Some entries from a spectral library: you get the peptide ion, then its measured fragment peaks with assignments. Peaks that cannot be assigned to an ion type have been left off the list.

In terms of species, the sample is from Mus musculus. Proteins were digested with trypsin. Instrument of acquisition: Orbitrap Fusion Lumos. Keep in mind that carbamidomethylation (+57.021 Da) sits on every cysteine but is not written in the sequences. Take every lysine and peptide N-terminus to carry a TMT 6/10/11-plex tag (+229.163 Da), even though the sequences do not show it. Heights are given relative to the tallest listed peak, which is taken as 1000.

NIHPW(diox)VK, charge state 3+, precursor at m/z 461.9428
  110.071 : 379 [Imm-H]
  230.170 : 428 [whole tag]
  288.134 : 82 [internal-PW(diox)-28]
  297.681 : 26 [b(3)^2]
  316.129 : 165 [internal-PW(diox)]
  316.218 : 133 [a(1)]
  344.213 : 1000 [b(1)]
  359.248 : 14 [y(1)-17]
  376.275 : 479 [y(1)]
  415.196 : 17 [internal-PW(diox)V]
  429.302 : 434 [a(2)]
  457.296 : 633 [b(2)]
  475.343 : 399 [y(2)]
  566.360 : 248 [a(3)]
  594.355 : 199 [b(3)]
  676.386 : 122 [y(3)-17]
  693.412 : 248 [y(3)]
  790.464 : 172 [y(4)]
  909.479 : 25 [b(5)]
Assignment confidence: high

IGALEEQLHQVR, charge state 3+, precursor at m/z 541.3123
  101.071 : 79 [Imm-Q]
  102.055 : 200 [Imm-E]
  110.071 : 212 [Imm-H]
  175.119 : 270 [y(1)]
  230.170 : 393 [whole tag]
  251.150 : 91 [internal-LH]
  266.124 : 162 [internal-HQ]
  270.156 : 171 [y(4)^2]
  274.187 : 156 [y(2)]
  315.258 : 69 [a(1)]
  343.254 : 154 [b(1)]
  379.208 : 79 [internal-QLH]
  382.215 : 134 [y(6)-17^2]
  384.236 : 56 [y(3)-18]
  385.219 : 57 [y(3)-17]
  400.275 : 272 [b(2)]
  402.246 : 370 [y(3)]
  443.318 : 179 [a(3)]
  446.245 : 52 [y(7)-18^2]
  471.312 : 1000 [b(3)]
  522.277 : 99 [y(4)-17]
  539.305 : 706 [y(4)]
  556.401 : 205 [a(4)]
  584.396 : 747 [b(4)]
  652.388 : 439 [y(5)]
  685.445 : 192 [a(5)]
  713.439 : 728 [b(5)]
  763.422 : 188 [y(6)-17]
  780.447 : 217 [y(6)]
  814.489 : 144 [a(6)]
  842.481 : 393 [b(6)]
  909.490 : 154 [y(7)]
  942.546 : 120 [a(7)]
  970.539 : 316 [b(7)]
Assignment confidence: very high

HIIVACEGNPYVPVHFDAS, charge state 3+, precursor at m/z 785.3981
  110.071 : 352 [Imm-H]
  120.080 : 70 [Imm-F]
  133.043 : 138 [Imm-C(cam)]
  136.076 : 56 [Imm-Y]
  204.079 : 59 [internal-AC-28]
  230.170 : 393 [whole tag]
  232.075 : 65 [internal-AC]
  233.128 : 349 [internal-PY-28]
  237.134 : 69 [internal-VH]
  240.659 : 67 [b(2)^2]
  257.139 : 107 [internal-HF-28]
  261.123 : 259 [internal-PY]
  285.134 : 187 [internal-HF]
  290.080 : 52 [internal-CE]
  297.202 : 156 [b(3)^2]
  334.187 : 258 [internal-PVH]
  339.233 : 101 [a(1)]
  347.101 : 79 [internal-CEG]
  360.191 : 54 [internal-PYV]
  367.228 : 700 [b(1)]
  400.161 : 224 [internal-HFD]
  418.139 : 51 [internal-ACEG]
  452.318 : 152 [a(2)]
  453.260 : 56 [b(6)-18^2]
  457.243 : 43 [internal-PYVP]
  471.198 : 75 [internal-HFDA]
  480.312 : 1000 [b(2)]
  481.255 : 53 [internal-PVHF]
  558.229 : 42 [y(5)-18]
  565.402 : 50 [a(3)]
  576.240 : 266 [y(5)]
  593.396 : 796 [b(3)]
  596.281 : 154 [internal-PVHFD]
  664.468 : 46 [a(4)]
  667.319 : 92 [internal-PVHFDA]
  692.464 : 776 [b(4)]
  733.869 : 62 [b(11)-17^2]
  763.502 : 381 [b(5)]
  772.362 : 225 [y(7)]
  871.428 : 80 [y(8)]
  923.531 : 83 [b(6)]
  1052.571 : 41 [b(7)]
  1109.598 : 48 [b(8)]
  1223.636 : 82 [b(9)]
Assignment confidence: very high

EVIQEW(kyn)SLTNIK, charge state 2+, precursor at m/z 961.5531
  230.170 : 960 [whole tag]
  331.217 : 241 [a(1)]
  359.212 : 915 [b(1)]
  376.275 : 728 [y(1)]
  430.286 : 330 [a(2)]
  458.281 : 1000 [b(2)]
  489.359 : 280 [y(2)]
  543.370 : 144 [a(3)]
  571.365 : 562 [b(3)]
  603.402 : 393 [y(3)]
  699.424 : 513 [b(4)]
  704.451 : 368 [y(4)]
  800.470 : 125 [a(5)]
  817.536 : 145 [y(5)]
  828.464 : 227 [b(5)]
  904.567 : 238 [y(6)]
  1018.540 : 219 [b(6)]
  1077.614 : 135 [y(7)-17]
  1094.638 : 141 [y(7)]
  1105.572 : 263 [b(7)]
  1223.685 : 227 [y(8)]
  1319.708 : 130 [b(9)]
  1351.741 : 235 [y(9)]
Assignment confidence: high